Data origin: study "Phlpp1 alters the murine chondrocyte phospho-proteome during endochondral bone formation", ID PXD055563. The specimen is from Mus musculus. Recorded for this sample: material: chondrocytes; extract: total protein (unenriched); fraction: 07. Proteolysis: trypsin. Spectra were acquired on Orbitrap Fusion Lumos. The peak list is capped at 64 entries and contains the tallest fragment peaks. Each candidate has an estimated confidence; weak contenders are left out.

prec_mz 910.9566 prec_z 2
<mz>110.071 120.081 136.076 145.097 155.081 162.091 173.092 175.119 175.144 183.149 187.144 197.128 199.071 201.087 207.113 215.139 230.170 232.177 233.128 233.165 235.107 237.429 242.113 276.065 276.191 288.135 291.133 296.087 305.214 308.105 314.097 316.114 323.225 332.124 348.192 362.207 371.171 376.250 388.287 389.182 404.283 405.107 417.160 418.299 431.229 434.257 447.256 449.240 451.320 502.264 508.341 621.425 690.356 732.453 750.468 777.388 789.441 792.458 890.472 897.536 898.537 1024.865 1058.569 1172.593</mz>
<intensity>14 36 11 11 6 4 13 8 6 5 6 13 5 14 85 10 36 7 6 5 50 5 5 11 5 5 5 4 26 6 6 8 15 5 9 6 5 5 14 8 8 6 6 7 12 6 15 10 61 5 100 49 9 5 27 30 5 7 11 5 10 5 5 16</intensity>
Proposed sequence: SFLTAEDC[Carbamidomethyl]FELGK[TMTpro] - very strong, 99%
Modified residues: carbamidomethylation on C8 and a TMTpro tag on K13; Theoretical neutral mass: 1819.8987 Da; Intensity explained: 66%; Cleavages seen: 9 of 12; Source protein: Prolyl 4-hydroxylase subunit alpha-1 (P4ha1, Q60715); Protein's organism: Mus musculus; Stretches of unproven order: S1-F2, A5-E6, D7-C8
Fragment assignments: 451.32 [y1 +K[TMTpro]]; 508.34 [y2 +G]; 621.43 [y3 +L]; 750.47 [y4 +E]; 897.54 [y5 +F]; 1172.59 [y7 +DC[Carbamidomethyl]]; 235.11 [b2 +SF]; 348.19 [b3 +L]; 449.24 [b4 +T]; 732.45 [y4-H2O]; 431.23 [b4-H2O]; 502.26 [b5-H2O]; 207.11 [a2]; 145.10 [internal TA-CO]; 155.08 [internal TA-H2O]; 173.09 [internal TA]; 187.14 [internal LT-CO]; 197.13 [internal LT-H2O]; 201.09 [internal AE]; 215.14 [internal LT]; 276.07 [internal DC[Carbamidomethyl]]; 308.11 [internal C[Carbamidomethyl]F]; 316.11 [internal AED]; 362.21 [internal FLT]; 405.11 [internal EDC[Carbamidomethyl]]; 417.16 [internal TAED]; 120.08 [F immonium]; 305.21 [cleaved tag]